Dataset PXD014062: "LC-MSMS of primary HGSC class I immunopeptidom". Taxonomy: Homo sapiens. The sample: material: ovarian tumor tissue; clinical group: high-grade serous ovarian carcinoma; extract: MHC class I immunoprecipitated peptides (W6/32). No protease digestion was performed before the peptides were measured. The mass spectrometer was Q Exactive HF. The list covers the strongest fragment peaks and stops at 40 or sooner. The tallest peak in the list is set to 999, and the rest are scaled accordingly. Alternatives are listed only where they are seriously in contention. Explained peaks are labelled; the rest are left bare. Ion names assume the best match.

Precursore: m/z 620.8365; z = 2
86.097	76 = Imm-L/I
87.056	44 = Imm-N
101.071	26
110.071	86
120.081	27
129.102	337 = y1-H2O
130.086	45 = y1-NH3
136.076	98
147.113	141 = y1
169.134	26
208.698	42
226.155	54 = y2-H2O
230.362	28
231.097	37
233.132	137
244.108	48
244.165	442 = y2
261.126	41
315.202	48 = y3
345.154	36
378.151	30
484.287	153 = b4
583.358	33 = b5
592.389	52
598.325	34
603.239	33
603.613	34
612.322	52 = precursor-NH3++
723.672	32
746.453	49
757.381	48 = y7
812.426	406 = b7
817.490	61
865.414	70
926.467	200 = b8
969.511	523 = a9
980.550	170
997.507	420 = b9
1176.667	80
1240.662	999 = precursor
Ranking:
  RVLDVNDNAPK, high
Modified residues: none | Precursor mass error: +1.0 ppm | Share of listed intensity explained: 76% | Backbone bonds with an ion: 6 of 10 | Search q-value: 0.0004 | Protein match: Cadherin-11 (CDH11, P55287) | Residues: 477-487